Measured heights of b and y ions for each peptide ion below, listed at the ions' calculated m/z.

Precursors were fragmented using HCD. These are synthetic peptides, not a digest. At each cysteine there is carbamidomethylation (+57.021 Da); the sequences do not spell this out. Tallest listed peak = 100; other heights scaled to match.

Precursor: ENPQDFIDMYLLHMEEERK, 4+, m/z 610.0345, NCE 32
147.11 4 "y1"
244.09 12 "b2"
303.21 5 "y2"
341.15 47 "b3"
432.26 9 "y3"
449.90 1 "y10+++"
469.20 1 "b4"
479.72 27 "y7++"
493.58 4 "y11+++"
536.27 23 "y8++"
561.30 6 "y4"
584.23 16 "b5"
592.81 32 "y9++"
674.34 64 "y10++"
690.34 16 "y5"
731.30 37 "b6"
732.02 17 "y17+++"
739.86 37 "y11++"
797.37 100 "y12++"
821.38 28 "y6"
853.92 14 "y13++"
927.45 5 "y14++"
958.44 34 "y7"
984.96 9 "y15++"
1071.53 16 "y8"
1184.61 6 "y9"
1347.67 1 "y10"

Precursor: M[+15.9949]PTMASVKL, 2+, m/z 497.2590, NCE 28
132.10 100 "y1"
245.10 31 "b2"
260.20 40 "y2"
423.74 17 "y8++"
446.30 27 "y4"
517.33 28 "y5"
648.37 29 "y6"
749.42 60 "y7"

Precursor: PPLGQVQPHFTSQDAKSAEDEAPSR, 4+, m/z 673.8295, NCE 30
175.12 11 "y1"
195.11 6 "b2"
308.20 5 "b3"
359.20 26 "y3"
430.24 35 "y4"
477.76 50 "b9++"
493.28 16 "b5"
545.26 17 "y10++"
551.30 28 "b10++"
559.28 44 "y5"
580.78 68 "y11++"
592.35 17 "b6"
601.82 16 "b11++"
606.98 19 "b17+++"
625.95 5 "y17+++"
630.65 12 "b18+++"
638.29 6 "y12++"
658.30 33 "y18+++"
673.67 35 "b19+++"
709.36 8 "b13++"
712.01 15 "b20+++"
720.40 39 "b7"
745.84 21 "y14++"
755.03 8 "b21+++"
766.88 100 "b14++"
795.71 28 "y22+++"
796.36 71 "y15++"
802.40 63 "b15++"
803.35 58 "y7"
833.40 22 "y23+++"
865.75 43 "y24+++"
869.90 56 "y16++"
874.39 44 "y8"
938.43 13 "y17++"
954.52 11 "b9"
961.42 97 "y9"
986.95 35 "y18++"
1089.52 13 "y10"

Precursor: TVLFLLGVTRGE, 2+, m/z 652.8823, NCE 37
148.06 1 "y1"
201.12 94 "b2"
205.08 1 "y2"
314.21 48 "b3"
361.18 6 "y3"
366.21 1 "y7++"
461.28 11 "b4"
462.23 16 "y4"
561.30 12 "y5"
618.32 100 "y6"
731.40 66 "y7"
744.47 1 "b7"
844.49 41 "y8"
991.56 35 "y9"
1100.68 1 "b10"
1104.64 27 "y10"
1203.71 1 "y11"

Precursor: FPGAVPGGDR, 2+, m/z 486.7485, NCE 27
175.12 4 "y1"
245.13 10 "b2"
251.12 3 "y5++"
290.15 1 "y2"
300.66 1 "y6++"
302.15 4 "b3"
347.17 1 "y3"
373.19 11 "b4"
404.19 2 "y4"
413.21 100 "y9++"
472.26 18 "b5"
501.24 84 "y5"
569.31 1 "b6"
600.31 14 "y6"
671.35 5 "y7"
728.37 42 "y8"
798.38 1 "b9"
825.42 6 "y9"

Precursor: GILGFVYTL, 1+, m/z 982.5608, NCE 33
132.10 6 "y1"
171.11 60 "b2"
233.15 73 "y2"
284.20 55 "b3"
341.22 100 "b4"
396.21 22 "y3"
488.29 92 "b5"
587.36 26 "b6"
750.42 6 "b7"
851.47 5 "b8"